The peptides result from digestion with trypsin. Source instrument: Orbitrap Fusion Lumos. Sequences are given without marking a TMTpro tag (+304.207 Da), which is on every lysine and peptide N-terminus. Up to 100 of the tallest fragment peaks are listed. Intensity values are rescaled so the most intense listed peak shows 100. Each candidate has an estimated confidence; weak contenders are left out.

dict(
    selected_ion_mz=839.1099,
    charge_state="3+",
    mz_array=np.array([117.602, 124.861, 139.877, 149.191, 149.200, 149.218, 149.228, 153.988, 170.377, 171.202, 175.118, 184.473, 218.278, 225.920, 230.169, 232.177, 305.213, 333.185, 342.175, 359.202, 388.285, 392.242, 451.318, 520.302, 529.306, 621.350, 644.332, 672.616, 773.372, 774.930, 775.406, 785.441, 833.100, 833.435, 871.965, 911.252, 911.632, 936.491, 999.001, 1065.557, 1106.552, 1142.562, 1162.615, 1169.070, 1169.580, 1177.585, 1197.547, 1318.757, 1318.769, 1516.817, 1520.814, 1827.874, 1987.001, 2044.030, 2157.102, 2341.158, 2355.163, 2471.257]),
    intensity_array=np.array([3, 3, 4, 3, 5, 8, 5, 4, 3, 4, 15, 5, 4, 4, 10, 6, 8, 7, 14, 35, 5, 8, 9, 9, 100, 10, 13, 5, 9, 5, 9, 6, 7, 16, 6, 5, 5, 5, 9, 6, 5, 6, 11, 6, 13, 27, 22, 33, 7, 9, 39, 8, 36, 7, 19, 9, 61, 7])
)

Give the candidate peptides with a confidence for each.
SQTSTADSDLKEDGIPSR (confidence 99%)

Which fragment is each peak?
175.118 y1 | 305.213 intact tag | 342.175 y3-NH3 | 359.202 y3 | 392.242 b1 | 520.302 b2 | 529.306 y5 | 621.350 b3 | 644.332 y6 | 773.372 y7 | 833.100 precursor-H2O^3 | 833.435 precursor-NH3^3 | 871.965 b11^2 | 936.491 b12^2 | 1197.547 b9 | 1318.757 y9 | 1520.814 y11 | 1987.001 b13 | 2044.030 b14 | 2157.102 b15

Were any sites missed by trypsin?
missed=1; after K11.

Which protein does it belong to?
MAP/microtubule affinity-regulating kinase 3 (Mark3, Q03141), residues 436 to 453.

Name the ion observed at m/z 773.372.
mz=773.372; ion=y7; description=the last 7 residues (EDGIPSR), charge 1+

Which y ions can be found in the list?
y1, y3, y5, y6, y7, y9 and y11.